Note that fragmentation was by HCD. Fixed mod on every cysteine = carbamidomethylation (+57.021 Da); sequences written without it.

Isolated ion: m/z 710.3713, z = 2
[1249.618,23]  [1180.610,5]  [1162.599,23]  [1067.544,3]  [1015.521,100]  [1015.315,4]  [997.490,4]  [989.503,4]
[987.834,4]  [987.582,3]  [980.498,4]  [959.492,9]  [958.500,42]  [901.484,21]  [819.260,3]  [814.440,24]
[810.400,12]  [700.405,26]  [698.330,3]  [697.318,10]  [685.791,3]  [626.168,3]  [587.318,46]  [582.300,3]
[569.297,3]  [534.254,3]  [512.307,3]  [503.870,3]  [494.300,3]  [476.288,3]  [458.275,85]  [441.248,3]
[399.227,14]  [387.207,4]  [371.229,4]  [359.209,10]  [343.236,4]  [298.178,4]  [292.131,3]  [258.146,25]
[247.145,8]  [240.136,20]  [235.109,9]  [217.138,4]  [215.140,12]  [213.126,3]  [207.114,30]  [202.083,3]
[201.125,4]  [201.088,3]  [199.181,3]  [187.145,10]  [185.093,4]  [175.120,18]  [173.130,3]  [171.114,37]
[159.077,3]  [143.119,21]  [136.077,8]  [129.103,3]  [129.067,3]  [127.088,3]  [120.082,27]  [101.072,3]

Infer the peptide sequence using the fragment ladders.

The 2+ precursor ion, m/z 710.3713, has neutral mass 1418.728 Da.

Stepping through the y ions from the C-terminus, beginning from water plus a proton (19.018):
y1 175.120: +156.102 = R
y? 458.275: +283.155 = unidentified residues
y? 587.318: +129.043 = E
y? 700.405: +113.087 = L/I
y? 814.440: +114.035 = N
y? 901.484: +87.044 = S
y? 958.500: +57.016 = G
y? 1015.521: +57.021 = G
y? 1162.599: +147.078 = F
y? 1249.618: +87.019 = S
From the end of the y ladder to the whole peptide (MH+): 170.12 = a gap (could be A + V, or G + L/I, in either order)

b series, N-terminal end first, starting from the mass of a proton (1.007):
b2 171.114: +170.107 = a gap (could be A + V, or G + L/I, in either order)
b3 258.146: +87.032 = S

Result: (170.107 Da)SFGGSNLE(283.155 Da)R, incomplete where a mass is shown. I and L are not distinguished.

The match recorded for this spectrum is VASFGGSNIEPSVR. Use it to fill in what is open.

VA accounts for the 170.107 gap (calc. 170.106).
PSV accounts for the 283.155 gap (calc. 283.153).
Total: 1418.715 Da calculated, 1418.728 Da from the precursor.

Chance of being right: 99%
Fragment matches:
120.082: immonium F
143.119: a2+
159.077: AS internal
171.114: b2+
175.120: y1+
185.093: PS internal
202.083: SN internal
207.114: SF-CO internal
235.109: SF internal
240.136: b3-H2O+
258.146: b3+
292.131: SFG internal
387.207: b4-H2O+
441.248: y4-NH3+
458.275: y4+
587.318: y5+
700.405: y6+
814.440: y7+
901.484: y8+
958.500: y9+
1015.521: y10+
1162.599: y11+
1249.618: y12+